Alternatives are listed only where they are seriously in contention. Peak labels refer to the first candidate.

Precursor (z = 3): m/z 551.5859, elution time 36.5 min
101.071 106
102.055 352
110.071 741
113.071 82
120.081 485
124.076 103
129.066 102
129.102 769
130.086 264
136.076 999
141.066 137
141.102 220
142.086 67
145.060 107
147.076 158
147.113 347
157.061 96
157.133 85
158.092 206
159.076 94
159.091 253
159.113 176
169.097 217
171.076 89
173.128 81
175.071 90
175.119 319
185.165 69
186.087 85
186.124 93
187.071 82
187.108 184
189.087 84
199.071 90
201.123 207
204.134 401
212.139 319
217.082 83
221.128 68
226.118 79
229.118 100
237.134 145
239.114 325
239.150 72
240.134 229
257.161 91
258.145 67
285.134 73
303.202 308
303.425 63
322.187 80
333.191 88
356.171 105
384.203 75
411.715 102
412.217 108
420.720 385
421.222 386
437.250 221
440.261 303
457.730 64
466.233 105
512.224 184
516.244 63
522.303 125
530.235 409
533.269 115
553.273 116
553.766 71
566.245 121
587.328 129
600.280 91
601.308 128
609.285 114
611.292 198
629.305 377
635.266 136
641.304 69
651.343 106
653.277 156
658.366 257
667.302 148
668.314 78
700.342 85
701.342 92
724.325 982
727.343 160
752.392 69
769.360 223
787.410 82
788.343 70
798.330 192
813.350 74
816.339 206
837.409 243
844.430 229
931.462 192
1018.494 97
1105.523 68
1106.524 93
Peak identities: 136.076 Imm-Y; 158.092 y1-NH3; 159.113 a1; 175.119 y1; 257.161 y2-NH3; 437.250 y3; 566.245 b4; 635.266 b5-H2O; 653.277 b5; 667.302 y5; 724.325 y6; 788.343 a6; 798.330 b6-H2O; 816.339 b6; 837.409 y7
Leading candidate: K[Carboxymethyl]TYDSYLGDDYVR - possible
Measured neutral mass: 1651.736 Da

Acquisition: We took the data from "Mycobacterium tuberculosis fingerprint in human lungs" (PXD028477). The study's record names Homo sapiens and Mycobacterium tuberculosis H37Rv. Experimental condition: material: exhaled breath condensate; extract: total protein, trypsin digest. Protease: trypsin. Analysis was carried out on Q Exactive HF-X.